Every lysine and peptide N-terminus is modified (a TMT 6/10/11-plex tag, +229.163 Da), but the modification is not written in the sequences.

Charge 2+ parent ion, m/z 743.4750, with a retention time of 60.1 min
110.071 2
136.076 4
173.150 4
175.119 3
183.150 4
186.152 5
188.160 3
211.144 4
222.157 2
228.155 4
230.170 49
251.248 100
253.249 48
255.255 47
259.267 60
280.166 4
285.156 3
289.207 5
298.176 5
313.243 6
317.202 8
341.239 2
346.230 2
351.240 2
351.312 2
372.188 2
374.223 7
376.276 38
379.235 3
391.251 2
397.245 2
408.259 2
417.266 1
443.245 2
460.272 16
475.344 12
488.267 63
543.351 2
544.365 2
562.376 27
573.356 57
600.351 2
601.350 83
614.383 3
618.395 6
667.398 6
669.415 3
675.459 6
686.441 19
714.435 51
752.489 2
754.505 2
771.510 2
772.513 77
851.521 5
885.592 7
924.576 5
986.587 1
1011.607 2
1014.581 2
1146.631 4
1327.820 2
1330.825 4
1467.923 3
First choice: SGNLIPLSVK
ID confidence: confident, 99%
Mods: only the fixed ones | Elemental formula: C62[13C]8H122N14[15N]2O18 | Calculated monoisotopic mass: 1484.9332 Da | Error: +1.5 ppm | From protein: Protein groES (KIW84_073325, A0A9D4VQW3) | Precursor neutral mass: 1484.935 Da | Order not fixed by the main ion series: none
Fragment matches:
internal IP-CO: 183.15
internal IP: 211.14
intact tag: 230.17
internal PLS-H2O: 280.17
internal GNL: 285.16
a1: 289.21
internal PLS: 298.18
b1: 317.20
a2: 346.23
b2: 374.22
y1: 376.28
internal PLSV: 397.25
a3: 460.27
y2: 475.34
b3: 488.27
y3-H2O: 544.37
y3: 562.38
a4: 573.36
b4: 601.35
y4: 675.46
a5: 686.44
b5: 714.44
y5-H2O: 754.51
y5: 772.51
y6: 885.59
b7: 924.58
b8: 1011.61

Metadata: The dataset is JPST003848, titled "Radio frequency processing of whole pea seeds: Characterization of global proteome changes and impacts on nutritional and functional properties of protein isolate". Sample species: Lathyrus oleraceus subsp. oleraceus. enzyme=trypsin. Spectra from Q Exactive.